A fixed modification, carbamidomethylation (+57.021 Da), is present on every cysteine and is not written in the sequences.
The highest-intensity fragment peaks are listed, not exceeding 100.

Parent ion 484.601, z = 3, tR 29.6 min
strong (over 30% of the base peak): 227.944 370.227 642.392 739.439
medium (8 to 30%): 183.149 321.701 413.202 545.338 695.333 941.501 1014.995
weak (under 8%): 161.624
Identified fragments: y4 545.338 | y5 642.392 | y5 2+ 321.701 | y6 739.439 | y6 2+ 370.227 | y8 941.501 | b7-H2O 695.333 | int(PISD) 413.202
Putative peptide: QATPISDPPELKR
How sure: 0.90
Alternative assignments: none close
PTMs: none
Elemental formula: C63H106N18O21
Matched intensity: 69%
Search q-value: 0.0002
Residues the ladder does not order: Q1-I5, S6-D7, E10-R13

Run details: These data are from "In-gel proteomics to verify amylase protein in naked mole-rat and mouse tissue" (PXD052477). The study covers Mus musculus and Heterocephalus glaber. Peptides were generated by digestion with trypsin. Mass spectrometer: Orbitrap Exploris 480. Fragmentation method: HCD.